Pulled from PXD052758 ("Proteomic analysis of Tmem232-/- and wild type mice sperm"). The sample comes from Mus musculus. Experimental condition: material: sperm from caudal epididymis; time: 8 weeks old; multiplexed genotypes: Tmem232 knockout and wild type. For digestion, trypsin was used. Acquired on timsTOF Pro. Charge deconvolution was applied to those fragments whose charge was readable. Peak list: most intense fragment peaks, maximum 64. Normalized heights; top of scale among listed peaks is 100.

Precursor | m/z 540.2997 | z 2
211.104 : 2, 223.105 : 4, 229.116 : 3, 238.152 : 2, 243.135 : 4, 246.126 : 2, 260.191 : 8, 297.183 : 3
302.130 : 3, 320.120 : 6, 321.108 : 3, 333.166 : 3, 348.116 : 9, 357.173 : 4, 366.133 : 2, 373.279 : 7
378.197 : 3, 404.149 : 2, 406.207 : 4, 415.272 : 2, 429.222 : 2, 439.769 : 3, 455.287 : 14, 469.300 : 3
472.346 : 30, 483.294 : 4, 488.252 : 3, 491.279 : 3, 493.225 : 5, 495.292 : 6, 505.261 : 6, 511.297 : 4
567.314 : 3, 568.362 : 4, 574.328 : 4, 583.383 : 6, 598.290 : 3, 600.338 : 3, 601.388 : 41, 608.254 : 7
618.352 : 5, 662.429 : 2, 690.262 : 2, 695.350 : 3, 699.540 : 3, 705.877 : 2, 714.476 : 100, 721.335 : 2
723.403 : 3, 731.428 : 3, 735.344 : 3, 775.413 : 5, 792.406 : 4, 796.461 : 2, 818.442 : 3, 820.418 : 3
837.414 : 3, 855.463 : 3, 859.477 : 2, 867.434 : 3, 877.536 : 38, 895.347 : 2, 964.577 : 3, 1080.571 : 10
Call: N[Deamidated]SYLEVLLK
Probability correct: 0.99
Mods: deamidation on N1
Molecular formula: C50H82N10O16
Intensity explained: 64%
Bond coverage: 7 of 8
Protein: Protein disulfide-isomerase A6 (Pdia6, Q922R8)
Organism: Mus musculus
Precursor neutral mass: 1078.585 Da
What each peak is:
  373.28 y3+
  472.35 y4+
  601.39 y5+
  714.48 y6+
  877.54 y7+
  964.58 y8+
  366.13 b3+
  608.25 b5+
  820.42 b7+
  583.38 y5-H2O+
  348.12 b3-H2O+
  792.41 a7+
  229.12 internal EV
  243.14 internal LE
  455.29 internal LEVL
  493.23 internal SYLE
  505.26 internal YLEV